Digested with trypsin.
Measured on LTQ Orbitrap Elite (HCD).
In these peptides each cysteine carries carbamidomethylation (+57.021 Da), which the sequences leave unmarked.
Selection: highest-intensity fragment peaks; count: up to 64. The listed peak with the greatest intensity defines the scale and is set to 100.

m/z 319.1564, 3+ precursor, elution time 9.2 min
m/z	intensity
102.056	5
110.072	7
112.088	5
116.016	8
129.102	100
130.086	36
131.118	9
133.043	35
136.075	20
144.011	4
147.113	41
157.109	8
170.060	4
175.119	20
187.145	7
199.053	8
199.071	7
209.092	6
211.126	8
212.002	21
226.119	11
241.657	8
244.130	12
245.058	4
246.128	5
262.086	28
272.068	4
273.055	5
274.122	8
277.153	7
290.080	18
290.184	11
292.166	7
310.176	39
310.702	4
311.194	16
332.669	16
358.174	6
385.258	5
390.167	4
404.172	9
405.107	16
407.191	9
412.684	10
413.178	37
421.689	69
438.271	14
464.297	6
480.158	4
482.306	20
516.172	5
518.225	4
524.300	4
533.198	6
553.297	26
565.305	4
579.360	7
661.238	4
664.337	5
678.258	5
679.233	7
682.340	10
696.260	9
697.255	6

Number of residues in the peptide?
Residues: 7.

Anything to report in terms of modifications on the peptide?
No reportable modification.

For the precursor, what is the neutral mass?
The calculation (m/z − 1.00728) × 3 returns 954.447 Da.

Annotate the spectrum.
y1 +K = 147.113 | y2 +Y = 310.176 | y3 +K = 438.271 | y4 +D = 553.297 | y4(2+) = 277.153 | y5 +E = 682.340 | y6(2+) +C = 421.689 | b2 +LC = 274.122 | y1-H2O = 129.102 | y1-NH3 = 130.086 | y2-H2O = 292.166 | y3-NH3(2+) = 211.126 | y5-H2O(2+) = 332.669 | y6-H2O(2+) = 412.684 | y6-NH3(2+) = 413.178 | a2 = 246.128 | int DK = 244.130 | int CE-CO = 262.086 | int CE-H2O = 272.068 | int CE = 290.080 | int CED = 405.107 | int DKY = 407.191 | imm. E = 102.056 | imm. C(cam) = 133.043 | imm. Y = 136.075

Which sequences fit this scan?
LCEDKYK
Match confidence: 0.99
Other candidates: none

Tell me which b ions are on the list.
b2.

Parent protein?
Cyclin-Y (CCNY, Q8ND76), residues 308 to 314.